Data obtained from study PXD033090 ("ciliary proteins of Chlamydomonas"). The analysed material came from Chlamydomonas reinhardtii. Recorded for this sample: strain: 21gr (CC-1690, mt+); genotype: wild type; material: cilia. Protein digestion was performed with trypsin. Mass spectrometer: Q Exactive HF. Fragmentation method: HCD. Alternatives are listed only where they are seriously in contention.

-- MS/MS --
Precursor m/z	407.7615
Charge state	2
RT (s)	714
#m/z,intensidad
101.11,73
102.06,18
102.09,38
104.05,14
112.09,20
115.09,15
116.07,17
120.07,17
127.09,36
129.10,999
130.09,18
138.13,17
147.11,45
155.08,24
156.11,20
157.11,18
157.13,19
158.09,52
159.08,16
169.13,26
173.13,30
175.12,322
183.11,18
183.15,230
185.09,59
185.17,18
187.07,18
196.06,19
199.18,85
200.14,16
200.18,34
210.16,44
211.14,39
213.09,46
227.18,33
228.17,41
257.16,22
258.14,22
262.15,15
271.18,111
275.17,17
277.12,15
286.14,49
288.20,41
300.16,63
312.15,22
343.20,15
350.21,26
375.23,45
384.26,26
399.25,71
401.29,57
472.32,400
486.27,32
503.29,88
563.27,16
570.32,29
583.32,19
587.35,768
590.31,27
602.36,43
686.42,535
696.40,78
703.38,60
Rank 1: KVDALLR (confidence 0.99)
Modifications: none | Calculated monoisotopic mass: 813.5072 Da | Mass error: +1.5 ppm | Precursor neutral mass: 813.508 Da | Order taken from the database: none
Fragment matches: 101.11 -> a1 | 112.09 -> imm R-NH3 | 157.11 -> y1-H2O | 158.09 -> y1-NH3 | 159.08 -> internal DA-CO | 175.12 -> y1 | 187.07 -> internal DA | 199.18 -> internal LL-CO | 200.18 -> a2 | 210.16 -> b2-H2O | 211.14 -> b2-NH3 | 227.18 -> internal LL | 228.17 -> b2 | 271.18 -> y2-NH3 | 286.14 -> internal VDA | 288.20 -> y2 | 300.16 -> internal DAL | 343.20 -> b3 | 384.26 -> y3-NH3 | 399.25 -> prec-NH3(2+) | 401.29 -> y3 | 472.32 -> y4 | 587.35 -> y5 | 686.42 -> y6